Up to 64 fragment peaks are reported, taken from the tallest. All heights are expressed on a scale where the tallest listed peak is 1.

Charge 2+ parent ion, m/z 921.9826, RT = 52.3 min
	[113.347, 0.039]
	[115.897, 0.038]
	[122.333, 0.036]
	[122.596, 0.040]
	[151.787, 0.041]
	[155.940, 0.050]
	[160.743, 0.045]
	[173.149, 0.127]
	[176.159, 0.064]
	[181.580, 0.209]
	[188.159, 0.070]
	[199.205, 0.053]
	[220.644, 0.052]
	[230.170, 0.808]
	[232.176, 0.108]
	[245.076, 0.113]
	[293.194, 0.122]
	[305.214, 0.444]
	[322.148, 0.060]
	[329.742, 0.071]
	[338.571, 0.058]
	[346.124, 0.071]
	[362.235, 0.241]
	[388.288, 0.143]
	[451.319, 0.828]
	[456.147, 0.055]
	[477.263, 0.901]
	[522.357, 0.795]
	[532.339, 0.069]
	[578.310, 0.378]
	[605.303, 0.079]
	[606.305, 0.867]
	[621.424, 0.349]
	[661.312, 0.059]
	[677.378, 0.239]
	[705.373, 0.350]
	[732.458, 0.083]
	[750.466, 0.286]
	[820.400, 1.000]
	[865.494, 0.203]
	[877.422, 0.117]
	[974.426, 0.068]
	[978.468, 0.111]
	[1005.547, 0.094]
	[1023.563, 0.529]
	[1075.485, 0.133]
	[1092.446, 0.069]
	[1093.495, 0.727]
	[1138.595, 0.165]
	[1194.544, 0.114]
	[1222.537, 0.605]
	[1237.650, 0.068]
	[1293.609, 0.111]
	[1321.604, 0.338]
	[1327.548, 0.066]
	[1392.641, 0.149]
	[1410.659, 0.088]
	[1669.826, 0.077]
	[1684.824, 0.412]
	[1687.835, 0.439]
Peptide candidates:
1. [+304.2071]-GDEVDGTDEVAK[+304.2071] (very high)
Formula: C65[13C]14H129N15[15N]4O30
Theoretical neutral mass: 1841.9504 Da
Mass error: +0.1 ppm
Bonds covered: 11 of 11
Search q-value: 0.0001
From protein: Poly [ADP-ribose] polymerase 1 (Parp1, P11103)
Position in protein: 210-221
Taxon: Mus musculus
Order taken from the database: none
Assignments:
m/z 245.076: int(DE)
m/z 305.214: tag ion
m/z 346.124: int(TDE)
m/z 362.235: b1
m/z 451.319: y1
m/z 477.263: b2
m/z 522.357: y2
m/z 578.310: a3
m/z 606.305: b3
m/z 621.424: y3
m/z 677.378: a4
m/z 705.373: b4
m/z 732.458: y4-H2O
m/z 750.466: y4
m/z 820.400: b5
m/z 865.494: y5
m/z 877.422: b6
m/z 978.468: b7
m/z 1005.547: y7-H2O
m/z 1023.563: y7
m/z 1075.485: b8-H2O
m/z 1093.495: b8
m/z 1138.595: y8
m/z 1194.544: a9
m/z 1222.537: b9
m/z 1237.650: y9
m/z 1293.609: a10
m/z 1321.604: b10
m/z 1392.641: b11

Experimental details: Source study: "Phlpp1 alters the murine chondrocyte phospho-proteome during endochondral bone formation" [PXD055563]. This sample is of Mus musculus origin. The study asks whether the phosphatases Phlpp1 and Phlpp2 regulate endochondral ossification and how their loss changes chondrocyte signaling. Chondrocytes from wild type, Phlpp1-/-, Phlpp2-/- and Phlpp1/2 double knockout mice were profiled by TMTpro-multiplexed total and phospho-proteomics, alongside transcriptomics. Sample details: material: chondrocytes; extract: total protein (unenriched); fraction: 07. Enzyme used for proteolysis: trypsin. Acquisition was done on Orbitrap Fusion Lumos.